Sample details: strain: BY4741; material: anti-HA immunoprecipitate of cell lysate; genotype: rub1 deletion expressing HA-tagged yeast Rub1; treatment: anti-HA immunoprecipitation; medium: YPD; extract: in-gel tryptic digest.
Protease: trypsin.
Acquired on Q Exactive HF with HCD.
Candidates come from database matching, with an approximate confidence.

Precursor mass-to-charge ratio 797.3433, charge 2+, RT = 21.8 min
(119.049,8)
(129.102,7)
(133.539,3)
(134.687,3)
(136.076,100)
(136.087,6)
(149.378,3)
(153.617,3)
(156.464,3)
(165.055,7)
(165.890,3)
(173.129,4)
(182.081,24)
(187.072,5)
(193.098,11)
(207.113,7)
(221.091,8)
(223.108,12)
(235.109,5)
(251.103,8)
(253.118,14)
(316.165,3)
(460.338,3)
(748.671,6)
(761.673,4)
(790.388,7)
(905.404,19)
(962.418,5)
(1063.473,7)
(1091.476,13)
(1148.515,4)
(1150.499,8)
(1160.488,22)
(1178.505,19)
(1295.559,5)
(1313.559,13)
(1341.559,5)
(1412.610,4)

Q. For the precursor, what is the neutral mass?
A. Evaluating 2 × (m/z − 1.00728) gives 1592.672 Da.

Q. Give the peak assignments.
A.
* 136.076 = imm. Y
* 182.081 = y1
* 1160.488 = b11-H2O
* 905.404 = b8
* 1178.505 = b11
* 253.118 = y2
* 1091.476 = b10
* 223.108 = internal-SY-CO
* 193.098 = a2
* 251.103 = internal-SY
* 221.091 = b2
* 1063.473 = a10
* 790.388 = b7
* 962.418 = b9
* 187.072 = internal-GE
* 1341.559 = b12
* 235.109 = y2-H2O
* 1412.610 = b13
* 316.165 = b3-H2O

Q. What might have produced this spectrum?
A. {"GYLQRGDDGESYAY": 0.99}